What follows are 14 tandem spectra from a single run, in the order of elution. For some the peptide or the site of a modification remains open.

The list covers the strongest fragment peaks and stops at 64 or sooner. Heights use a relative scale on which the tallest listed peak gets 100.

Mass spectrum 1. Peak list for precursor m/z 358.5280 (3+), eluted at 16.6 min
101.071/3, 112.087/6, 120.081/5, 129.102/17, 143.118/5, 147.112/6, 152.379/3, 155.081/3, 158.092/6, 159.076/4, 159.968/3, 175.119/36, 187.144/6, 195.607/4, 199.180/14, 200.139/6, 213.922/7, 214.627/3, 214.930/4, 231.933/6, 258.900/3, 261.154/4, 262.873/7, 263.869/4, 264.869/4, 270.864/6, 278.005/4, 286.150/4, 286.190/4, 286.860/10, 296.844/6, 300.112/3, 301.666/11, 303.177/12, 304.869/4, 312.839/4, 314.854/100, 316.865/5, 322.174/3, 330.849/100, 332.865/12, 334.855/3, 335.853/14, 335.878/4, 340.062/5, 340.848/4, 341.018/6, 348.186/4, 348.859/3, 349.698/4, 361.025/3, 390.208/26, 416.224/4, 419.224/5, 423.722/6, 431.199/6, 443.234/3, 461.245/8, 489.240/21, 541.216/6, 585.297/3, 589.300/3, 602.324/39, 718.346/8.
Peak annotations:
| m/z | ion |
|---|---|
| 101.071 | Imm-Q |
| 112.087 | Imm-R-NH3 |
| 158.092 | y1-NH3+ |
| 175.119 | y1+ |
| 195.607 | y3++ |
| 200.139 | a2+ |
| 286.150 | y2-NH3+ |
| 303.177 | y2+ |
| 390.208 | y3+ |
| 423.722 | y7++ |
| 443.234 | y4-H2O+ |
| 461.245 | y4+ |
| 589.300 | y5+ |
| 718.346 | y6+ |
Putative peptide: NLKEQASQR [almost certain, 98%]

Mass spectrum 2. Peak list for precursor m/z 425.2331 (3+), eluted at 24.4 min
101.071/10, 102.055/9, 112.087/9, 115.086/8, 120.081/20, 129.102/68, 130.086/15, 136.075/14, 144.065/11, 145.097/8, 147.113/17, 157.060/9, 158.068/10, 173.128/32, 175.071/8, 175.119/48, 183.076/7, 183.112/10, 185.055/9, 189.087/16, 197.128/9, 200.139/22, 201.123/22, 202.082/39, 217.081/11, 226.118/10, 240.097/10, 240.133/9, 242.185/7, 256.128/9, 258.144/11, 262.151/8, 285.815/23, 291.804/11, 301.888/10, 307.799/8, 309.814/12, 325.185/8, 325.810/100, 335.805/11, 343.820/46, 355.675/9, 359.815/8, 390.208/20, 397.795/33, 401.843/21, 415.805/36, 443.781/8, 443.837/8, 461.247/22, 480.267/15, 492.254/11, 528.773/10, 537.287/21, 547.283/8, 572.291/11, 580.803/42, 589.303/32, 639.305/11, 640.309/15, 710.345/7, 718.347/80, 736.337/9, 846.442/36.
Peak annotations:
| m/z | ion |
|---|---|
| 101.071 | Imm-Q |
| 102.055 | Imm-E |
| 112.087 | Imm-R-NH3 |
| 173.128 | a2+ |
| 175.119 | y1+ |
| 183.112 | b2-H2O+ |
| 201.123 | b2+ |
| 390.208 | y3+ |
| 461.247 | y4+ |
| 480.267 | y8++ |
| 528.773 | y9-NH3++ |
| 537.287 | y9++ |
| 572.291 | y10-NH3++ |
| 580.803 | y10++ |
| 589.303 | y5+ |
| 718.347 | y6+ |
| 846.442 | y7+ |
Putative peptide: LSNLKEQASQR [almost certain, 99%]

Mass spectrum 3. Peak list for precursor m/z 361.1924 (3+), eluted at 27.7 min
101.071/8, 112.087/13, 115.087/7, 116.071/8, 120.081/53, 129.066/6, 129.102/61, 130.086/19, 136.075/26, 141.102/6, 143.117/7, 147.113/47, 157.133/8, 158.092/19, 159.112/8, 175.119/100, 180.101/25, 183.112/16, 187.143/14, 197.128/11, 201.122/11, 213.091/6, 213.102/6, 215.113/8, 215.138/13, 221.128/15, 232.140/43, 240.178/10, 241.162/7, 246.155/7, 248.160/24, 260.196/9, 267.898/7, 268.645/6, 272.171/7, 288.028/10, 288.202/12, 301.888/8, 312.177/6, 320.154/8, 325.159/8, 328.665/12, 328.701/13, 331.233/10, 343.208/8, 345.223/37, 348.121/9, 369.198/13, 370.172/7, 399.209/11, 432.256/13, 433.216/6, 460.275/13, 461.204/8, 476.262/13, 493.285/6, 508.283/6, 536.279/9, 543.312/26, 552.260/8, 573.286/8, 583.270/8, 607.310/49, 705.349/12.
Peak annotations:
| m/z | ion |
|---|---|
| 112.087 | Imm-R-NH3 |
| 120.081 | Imm-F |
| 158.092 | y1-NH3+ |
| 175.119 | y1+ |
| 215.113 | y2-NH3+ |
| 221.128 | a2+ |
| 232.140 | y2+ |
| 345.223 | y3+ |
| 705.349 | y7+ |
Putative peptide: TFKGDSTIGR [about even, 60%]

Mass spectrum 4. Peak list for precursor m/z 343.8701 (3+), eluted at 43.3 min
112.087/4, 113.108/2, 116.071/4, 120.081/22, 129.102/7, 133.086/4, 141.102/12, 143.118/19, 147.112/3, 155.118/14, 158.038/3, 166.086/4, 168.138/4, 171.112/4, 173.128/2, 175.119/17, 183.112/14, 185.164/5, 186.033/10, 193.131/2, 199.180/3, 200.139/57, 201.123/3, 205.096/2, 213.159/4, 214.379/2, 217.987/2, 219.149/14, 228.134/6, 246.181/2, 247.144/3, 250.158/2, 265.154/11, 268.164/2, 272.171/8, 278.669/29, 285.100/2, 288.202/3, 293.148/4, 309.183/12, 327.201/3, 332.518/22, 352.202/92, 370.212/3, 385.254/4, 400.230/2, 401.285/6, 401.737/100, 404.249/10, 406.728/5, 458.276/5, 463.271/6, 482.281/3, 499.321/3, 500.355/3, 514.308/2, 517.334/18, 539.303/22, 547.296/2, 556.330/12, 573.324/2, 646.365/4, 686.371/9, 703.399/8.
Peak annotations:
| m/z | ion |
|---|---|
| 112.087 | Imm-R-NH3 |
| 120.081 | Imm-F |
| 175.119 | y1+ |
| 185.164 | internal IV-CO |
| 200.139 | a2+ |
| 205.096 | internal FG |
| 213.159 | internal IV |
| 219.149 | internal VF-CO |
| 228.134 | b2+ |
| 247.144 | internal VF |
| 250.158 | y4++ |
| 272.171 | y2+ |
| 278.669 | y5++ |
| 327.201 | b3+ |
| 352.202 | y6++ |
| 401.737 | y7++ |
| 458.276 | y8++ |
| 482.281 | y4-NH3+ |
| 539.303 | y5-NH3+ |
| 556.330 | y5+ |
| 686.371 | y6-NH3+ |
| 703.399 | y6+ |
Putative peptide: NIVFGARPR [almost certain, 98%]

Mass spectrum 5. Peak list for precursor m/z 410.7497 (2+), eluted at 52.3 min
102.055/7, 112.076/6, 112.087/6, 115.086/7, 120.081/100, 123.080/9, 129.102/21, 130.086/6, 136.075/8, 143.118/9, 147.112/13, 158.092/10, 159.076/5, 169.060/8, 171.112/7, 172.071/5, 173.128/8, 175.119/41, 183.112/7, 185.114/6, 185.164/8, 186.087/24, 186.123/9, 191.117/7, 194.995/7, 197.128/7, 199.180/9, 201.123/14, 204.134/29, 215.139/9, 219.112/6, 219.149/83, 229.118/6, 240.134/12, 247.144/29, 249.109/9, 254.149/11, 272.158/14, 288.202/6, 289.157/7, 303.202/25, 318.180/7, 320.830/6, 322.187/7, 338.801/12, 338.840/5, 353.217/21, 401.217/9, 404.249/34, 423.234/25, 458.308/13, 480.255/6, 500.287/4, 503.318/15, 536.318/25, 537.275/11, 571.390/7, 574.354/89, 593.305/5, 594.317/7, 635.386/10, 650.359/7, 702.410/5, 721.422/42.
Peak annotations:
| m/z | ion |
|---|---|
| 120.081 | Imm-F |
| 129.102 | y1-H2O+ |
| 130.086 | y1-NH3+ |
| 143.118 | internal AV-CO |
| 147.112 | y1+ |
| 171.112 | internal AV |
| 173.128 | internal VT-CO |
| 183.112 | internal VT-H2O |
| 186.123 | y2-H2O+ |
| 191.117 | internal FA-CO |
| 201.123 | internal VT |
| 204.134 | y2+ |
| 219.112 | internal FA |
| 219.149 | a2+ |
| 247.144 | b2+ |
| 254.149 | internal AVT-H2O |
| 272.158 | internal AVT |
| 303.202 | y3+ |
| 318.180 | b3+ |
| 404.249 | y4+ |
| 500.287 | b5-H2O+ |
| 503.318 | y5+ |
| 574.354 | y6+ |
| 721.422 | y7+ |
Putative peptide: VFAVTVGK [almost certain, 99%]

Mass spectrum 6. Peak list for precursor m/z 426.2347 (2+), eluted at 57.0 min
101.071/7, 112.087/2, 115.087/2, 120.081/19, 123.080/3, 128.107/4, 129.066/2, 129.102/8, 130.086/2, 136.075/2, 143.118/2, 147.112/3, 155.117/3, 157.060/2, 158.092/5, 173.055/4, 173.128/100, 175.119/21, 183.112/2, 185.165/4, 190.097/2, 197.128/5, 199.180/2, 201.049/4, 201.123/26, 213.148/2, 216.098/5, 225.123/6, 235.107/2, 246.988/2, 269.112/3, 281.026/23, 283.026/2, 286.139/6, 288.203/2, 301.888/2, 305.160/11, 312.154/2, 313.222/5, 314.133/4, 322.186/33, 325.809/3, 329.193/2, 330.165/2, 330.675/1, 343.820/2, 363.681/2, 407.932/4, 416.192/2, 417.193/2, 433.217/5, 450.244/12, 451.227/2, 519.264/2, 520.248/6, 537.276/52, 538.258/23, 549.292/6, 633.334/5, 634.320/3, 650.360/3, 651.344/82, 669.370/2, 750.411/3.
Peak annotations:
| m/z | ion |
|---|---|
| 112.087 | Imm-R-NH3 |
| 120.081 | Imm-F |
| 158.092 | y1-NH3+ |
| 173.128 | a2+ |
| 175.119 | y1+ |
| 183.112 | b2-H2O+ |
| 201.123 | b2+ |
| 305.160 | y2-NH3+ |
| 312.154 | internal LSE-H2O |
| 322.186 | y2+ |
| 330.165 | internal LSE |
| 433.217 | y3-H2O+ |
| 451.227 | y3+ |
| 520.248 | y4-H2O+ |
| 538.258 | y4+ |
| 633.334 | y5-H2O+ |
| 634.320 | y5-NH3+ |
| 651.344 | y5+ |
| 750.411 | y6+ |
Putative peptide: TVLSEFR [almost certain, 98%]

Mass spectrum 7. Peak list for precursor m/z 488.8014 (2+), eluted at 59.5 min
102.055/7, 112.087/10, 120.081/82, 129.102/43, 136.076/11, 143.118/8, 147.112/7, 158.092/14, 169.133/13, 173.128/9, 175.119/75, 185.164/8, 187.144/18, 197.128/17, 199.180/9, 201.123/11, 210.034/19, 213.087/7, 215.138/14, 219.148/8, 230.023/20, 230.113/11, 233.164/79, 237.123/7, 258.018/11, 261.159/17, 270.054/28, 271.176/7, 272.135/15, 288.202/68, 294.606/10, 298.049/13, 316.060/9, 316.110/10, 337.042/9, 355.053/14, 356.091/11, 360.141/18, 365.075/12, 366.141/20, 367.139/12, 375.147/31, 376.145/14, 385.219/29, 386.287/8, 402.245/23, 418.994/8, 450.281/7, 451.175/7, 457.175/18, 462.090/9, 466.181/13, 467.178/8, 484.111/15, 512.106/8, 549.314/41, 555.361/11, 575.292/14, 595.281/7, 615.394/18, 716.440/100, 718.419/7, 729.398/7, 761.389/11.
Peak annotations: no assignments
Putative peptide: no confident match

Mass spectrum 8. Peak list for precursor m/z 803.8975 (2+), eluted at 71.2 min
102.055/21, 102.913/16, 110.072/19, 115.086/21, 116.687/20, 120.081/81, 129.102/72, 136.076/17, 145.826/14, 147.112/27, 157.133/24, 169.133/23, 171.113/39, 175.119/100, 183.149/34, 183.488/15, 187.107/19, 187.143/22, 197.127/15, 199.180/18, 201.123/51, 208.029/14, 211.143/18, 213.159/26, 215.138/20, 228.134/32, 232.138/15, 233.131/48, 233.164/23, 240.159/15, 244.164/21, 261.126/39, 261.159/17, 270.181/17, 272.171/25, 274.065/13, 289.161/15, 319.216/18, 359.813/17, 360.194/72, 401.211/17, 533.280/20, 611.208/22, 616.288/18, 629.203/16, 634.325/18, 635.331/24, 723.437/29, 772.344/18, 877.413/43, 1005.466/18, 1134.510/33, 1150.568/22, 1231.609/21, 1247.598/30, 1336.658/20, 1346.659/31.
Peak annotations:
| m/z | ion |
|---|---|
| 102.055 | Imm-E |
| 120.081 | Imm-F |
| 175.119 | y1+ |
| 197.127 | b2-CH4SO+ |
| 233.131 | a2+ |
| 261.126 | b2+ |
| 289.161 | y2+ |
| 360.194 | b3+ |
| 533.280 | y4+ |
| 634.325 | y5+ |
| 877.413 | y8+ |
| 1005.466 | y9+ |
| 1134.510 | y10+ |
| 1247.598 | y11+ |
| 1346.659 | y12+ |
Putative peptide: M(+15.99)IVIEQAGDTPFNR [almost certain, 99%]

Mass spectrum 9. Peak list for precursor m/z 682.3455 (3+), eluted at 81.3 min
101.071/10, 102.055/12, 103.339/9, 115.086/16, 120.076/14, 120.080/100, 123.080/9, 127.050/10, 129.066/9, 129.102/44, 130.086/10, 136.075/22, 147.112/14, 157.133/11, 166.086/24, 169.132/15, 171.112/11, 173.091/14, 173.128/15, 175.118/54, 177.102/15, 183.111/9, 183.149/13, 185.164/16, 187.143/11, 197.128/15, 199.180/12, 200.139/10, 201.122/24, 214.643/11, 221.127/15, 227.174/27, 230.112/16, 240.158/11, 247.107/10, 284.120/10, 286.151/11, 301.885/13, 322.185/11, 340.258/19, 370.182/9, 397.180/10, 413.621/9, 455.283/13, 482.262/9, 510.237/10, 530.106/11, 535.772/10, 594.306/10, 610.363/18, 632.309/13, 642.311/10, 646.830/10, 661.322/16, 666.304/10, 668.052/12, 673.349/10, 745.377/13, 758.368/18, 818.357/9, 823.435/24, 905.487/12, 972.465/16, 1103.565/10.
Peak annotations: no assignments
Putative peptide: no reliable match

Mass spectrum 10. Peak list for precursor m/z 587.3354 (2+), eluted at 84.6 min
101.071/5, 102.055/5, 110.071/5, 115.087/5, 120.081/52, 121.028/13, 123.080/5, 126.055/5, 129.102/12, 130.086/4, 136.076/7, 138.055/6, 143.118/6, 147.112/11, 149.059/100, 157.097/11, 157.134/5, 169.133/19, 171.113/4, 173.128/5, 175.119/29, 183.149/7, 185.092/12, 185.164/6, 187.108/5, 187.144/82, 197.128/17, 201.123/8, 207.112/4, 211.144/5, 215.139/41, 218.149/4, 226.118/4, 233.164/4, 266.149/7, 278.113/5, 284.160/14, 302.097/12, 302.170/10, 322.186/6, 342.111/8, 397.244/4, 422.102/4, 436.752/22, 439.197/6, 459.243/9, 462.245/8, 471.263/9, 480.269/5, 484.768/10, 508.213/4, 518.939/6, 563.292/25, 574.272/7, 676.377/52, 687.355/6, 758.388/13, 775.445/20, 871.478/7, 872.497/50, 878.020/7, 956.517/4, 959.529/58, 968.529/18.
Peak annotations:
| m/z | ion |
|---|---|
| 157.097 | internal SP-CO |
| 173.128 | internal LS-CO |
| 175.119 | y1+ |
| 185.092 | internal SP |
| 187.144 | a2+ |
| 197.128 | b2-H2O+ |
| 201.123 | internal LS |
| 215.139 | b2+ |
| 284.160 | b3-H2O+ |
| 302.170 | b3+ |
| 397.244 | internal LSPV |
| 436.752 | y7++ |
| 462.245 | y3+ |
| 471.263 | y8-H2O++ |
| 480.269 | y8++ |
| 563.292 | y4+ |
| 676.377 | y5+ |
| 775.445 | y6+ |
| 872.497 | y7+ |
| 959.529 | y8+ |
Putative peptide: TLSPVLTTWR [almost certain, 99%]

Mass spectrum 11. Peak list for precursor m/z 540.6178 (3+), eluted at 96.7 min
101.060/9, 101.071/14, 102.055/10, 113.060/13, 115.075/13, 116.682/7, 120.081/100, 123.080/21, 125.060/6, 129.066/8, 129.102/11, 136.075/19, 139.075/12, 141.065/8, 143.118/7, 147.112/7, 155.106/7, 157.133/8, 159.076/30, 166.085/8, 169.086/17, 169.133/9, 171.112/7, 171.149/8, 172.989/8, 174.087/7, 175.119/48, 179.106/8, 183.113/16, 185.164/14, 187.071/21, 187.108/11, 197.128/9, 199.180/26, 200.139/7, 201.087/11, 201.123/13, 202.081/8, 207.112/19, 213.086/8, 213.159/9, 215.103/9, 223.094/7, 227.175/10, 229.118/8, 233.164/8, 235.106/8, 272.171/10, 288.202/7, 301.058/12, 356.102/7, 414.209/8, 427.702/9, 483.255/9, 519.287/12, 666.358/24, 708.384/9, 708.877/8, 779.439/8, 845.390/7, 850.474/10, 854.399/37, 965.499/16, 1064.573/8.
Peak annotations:
| m/z | ion |
|---|---|
| 101.071 | Imm-Q |
| 120.081 | Imm-F |
| 129.102 | y1-H2O+ |
| 147.112 | y1+ |
| 159.076 | a2+ |
| 187.071 | b2+ |
| 483.255 | y8++ |
| 519.287 | y4+ |
| 666.358 | y5+ |
| 708.384 | y12-H2O++ |
| 708.877 | y12-NH3++ |
| 779.439 | y6+ |
| 850.474 | y7+ |
| 965.499 | y8+ |
| 1064.573 | y9+ |
Putative peptide: DAQQIVDALFTDRK [almost certain, 99%]

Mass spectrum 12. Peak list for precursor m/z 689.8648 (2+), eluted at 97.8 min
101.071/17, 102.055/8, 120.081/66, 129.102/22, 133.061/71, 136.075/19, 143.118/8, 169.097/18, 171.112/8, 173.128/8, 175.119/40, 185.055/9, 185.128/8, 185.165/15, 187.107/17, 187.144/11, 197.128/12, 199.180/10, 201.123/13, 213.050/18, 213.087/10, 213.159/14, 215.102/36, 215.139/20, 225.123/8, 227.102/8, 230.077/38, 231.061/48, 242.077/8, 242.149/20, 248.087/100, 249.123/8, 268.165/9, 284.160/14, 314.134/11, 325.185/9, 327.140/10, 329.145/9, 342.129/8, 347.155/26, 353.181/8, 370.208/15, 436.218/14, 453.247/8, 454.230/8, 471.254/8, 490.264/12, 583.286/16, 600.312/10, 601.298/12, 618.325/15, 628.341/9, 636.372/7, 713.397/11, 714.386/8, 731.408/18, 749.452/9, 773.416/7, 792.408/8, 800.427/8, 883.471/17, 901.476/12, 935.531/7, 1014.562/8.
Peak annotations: no assignments
Putative peptide: unknown

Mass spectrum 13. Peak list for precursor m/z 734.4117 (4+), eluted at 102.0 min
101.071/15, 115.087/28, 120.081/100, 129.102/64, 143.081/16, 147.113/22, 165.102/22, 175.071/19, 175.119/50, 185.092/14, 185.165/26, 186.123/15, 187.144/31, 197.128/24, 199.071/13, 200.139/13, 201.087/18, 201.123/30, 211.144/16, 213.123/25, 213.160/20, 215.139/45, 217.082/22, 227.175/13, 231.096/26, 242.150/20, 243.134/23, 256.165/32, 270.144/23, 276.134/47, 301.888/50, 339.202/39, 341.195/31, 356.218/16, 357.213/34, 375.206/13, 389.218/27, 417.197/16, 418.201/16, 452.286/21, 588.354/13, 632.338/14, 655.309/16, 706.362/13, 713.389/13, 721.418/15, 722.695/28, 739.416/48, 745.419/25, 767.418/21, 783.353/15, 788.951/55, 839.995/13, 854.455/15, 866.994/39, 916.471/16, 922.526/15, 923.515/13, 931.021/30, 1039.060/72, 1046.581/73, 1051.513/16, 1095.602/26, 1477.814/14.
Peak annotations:
| m/z | ion |
|---|---|
| 101.071 | Imm-Q |
| 115.087 | a2+ |
| 120.081 | Imm-F |
| 129.102 | y1-H2O+ |
| 143.081 | b2+ |
| 147.113 | y1+ |
| 186.123 | internal GK |
| 187.144 | internal LT-CO |
| 197.128 | internal LT-H2O |
| 199.071 | internal SE-H2O |
| 201.123 | internal IS |
| 211.144 | internal PI |
| 215.139 | internal LT |
| 217.082 | internal SE |
| 242.150 | internal QI |
| 243.134 | internal EI |
| 256.165 | b3+ |
| 276.134 | internal FQ |
| 339.202 | b4-H2O+ |
| 357.213 | b4+ |
| 389.218 | internal LFQ |
| 452.286 | b5-H2O+ |
| 721.418 | y6+ |
| 739.416 | y13++ |
| 745.419 | b7+ |
| 788.951 | y14++ |
| 866.994 | y16++ |
| 931.021 | y17++ |
| 1039.060 | y19++ |
| 1046.581 | y9+ |
| 1095.602 | y20++ |
| 1477.814 | y13+ |
Putative peptide: AALTLFQISEQGVVTTTKPIDFEIGKK [highly likely, 90%]

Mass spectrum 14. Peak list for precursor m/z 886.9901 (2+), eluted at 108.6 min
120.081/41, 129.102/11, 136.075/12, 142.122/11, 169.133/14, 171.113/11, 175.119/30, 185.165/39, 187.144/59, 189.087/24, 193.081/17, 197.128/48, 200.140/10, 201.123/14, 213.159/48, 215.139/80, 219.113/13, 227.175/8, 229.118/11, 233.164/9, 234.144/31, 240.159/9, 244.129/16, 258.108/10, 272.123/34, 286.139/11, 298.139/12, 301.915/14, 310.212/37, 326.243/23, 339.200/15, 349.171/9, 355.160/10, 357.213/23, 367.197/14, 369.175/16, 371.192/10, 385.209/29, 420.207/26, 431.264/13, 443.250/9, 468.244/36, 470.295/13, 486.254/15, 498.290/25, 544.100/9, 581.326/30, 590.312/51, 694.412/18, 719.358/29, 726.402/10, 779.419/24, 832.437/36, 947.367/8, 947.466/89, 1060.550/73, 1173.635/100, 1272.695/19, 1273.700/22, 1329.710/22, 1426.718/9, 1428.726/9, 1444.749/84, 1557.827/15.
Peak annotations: no assignments
Putative peptide: unknown

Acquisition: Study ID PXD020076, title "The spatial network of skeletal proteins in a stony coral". The origin of the sample is Stylophora pistillata. The study maps spatial protein–protein interactions among the organic matrix proteins embedded in the skeleton of the stony coral Stylophora pistillata. Cleaned, powdered skeleton was chemically cross-linked with BS3, then decalcified in EDTA, giving EDTA-soluble and EDTA-insoluble protein fractions. Cross-linked peptides were identified by tandem mass spectrometry to build interaction networks. Conditions of this sample: material: skeleton (cleaned skeletal powder); treatment: BS3 cross-linking; extract: EDTA-insoluble skeletal organic matrix. Peptides were produced with trypsin as the protease. Recorded on Q Exactive HF.